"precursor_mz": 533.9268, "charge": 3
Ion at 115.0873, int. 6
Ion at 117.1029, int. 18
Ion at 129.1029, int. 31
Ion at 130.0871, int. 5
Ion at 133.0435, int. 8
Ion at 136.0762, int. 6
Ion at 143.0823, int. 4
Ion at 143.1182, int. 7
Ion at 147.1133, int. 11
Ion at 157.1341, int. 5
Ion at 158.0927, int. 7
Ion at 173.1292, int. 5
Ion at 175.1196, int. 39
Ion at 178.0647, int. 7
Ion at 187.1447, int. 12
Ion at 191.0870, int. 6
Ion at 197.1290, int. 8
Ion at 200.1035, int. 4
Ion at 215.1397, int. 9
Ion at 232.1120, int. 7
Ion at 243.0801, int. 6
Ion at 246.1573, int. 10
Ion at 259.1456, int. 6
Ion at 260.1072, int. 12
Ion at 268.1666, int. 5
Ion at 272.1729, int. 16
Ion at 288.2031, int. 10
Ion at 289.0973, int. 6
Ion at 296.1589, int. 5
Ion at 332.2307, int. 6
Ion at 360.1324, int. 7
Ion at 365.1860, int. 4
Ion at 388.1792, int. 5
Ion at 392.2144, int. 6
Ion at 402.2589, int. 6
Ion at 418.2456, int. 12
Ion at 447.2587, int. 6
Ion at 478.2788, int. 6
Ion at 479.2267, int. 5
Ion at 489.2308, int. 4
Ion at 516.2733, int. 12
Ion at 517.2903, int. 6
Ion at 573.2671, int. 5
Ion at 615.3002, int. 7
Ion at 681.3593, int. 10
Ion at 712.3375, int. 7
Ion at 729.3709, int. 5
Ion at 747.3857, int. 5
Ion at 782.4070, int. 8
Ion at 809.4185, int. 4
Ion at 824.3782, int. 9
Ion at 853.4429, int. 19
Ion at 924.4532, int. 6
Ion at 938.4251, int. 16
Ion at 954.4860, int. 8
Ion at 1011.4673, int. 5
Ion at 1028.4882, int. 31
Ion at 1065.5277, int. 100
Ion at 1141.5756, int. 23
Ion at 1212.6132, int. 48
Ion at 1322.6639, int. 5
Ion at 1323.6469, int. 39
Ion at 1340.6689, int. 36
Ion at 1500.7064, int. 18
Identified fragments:
imm(C(cam)): 133.0435
y1-NH3: 158.0927
y1: 175.1196
a2: 232.1120
y4++: 259.1456
b2: 260.1072
int C(cam)QA: 360.1324
y6++: 365.1860
y3: 402.2589
y8++: 479.2267
y4: 517.2903
y6-NH3: 712.3375
y6: 729.3709
y9-NH3: 1011.4673
y9: 1028.4882
y10: 1141.5756
y11: 1212.6132
y12-H2O: 1322.6639
y12-NH3: 1323.6469
y12: 1340.6689
y13: 1500.7064
Putative peptide: VC(cam)QAIANNPDDARR
Conf.: firm, 99%
Elemental formula: C63H106N24O23S
Precursor mass error: +0.1 ppm
Bonds covered: 10 of 13
Order taken from the database: P9-D10, A12-R13

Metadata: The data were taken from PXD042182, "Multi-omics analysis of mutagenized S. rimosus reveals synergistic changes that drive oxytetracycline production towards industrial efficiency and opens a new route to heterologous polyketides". Species sampled: Streptomyces rimosus subsp. rimosus. Conditions of this sample: material: cells. Cleavage enzyme: trypsin. The mass spectrometer was Q Exactive HF. Note that fragments of known charge are reported as if singly charged.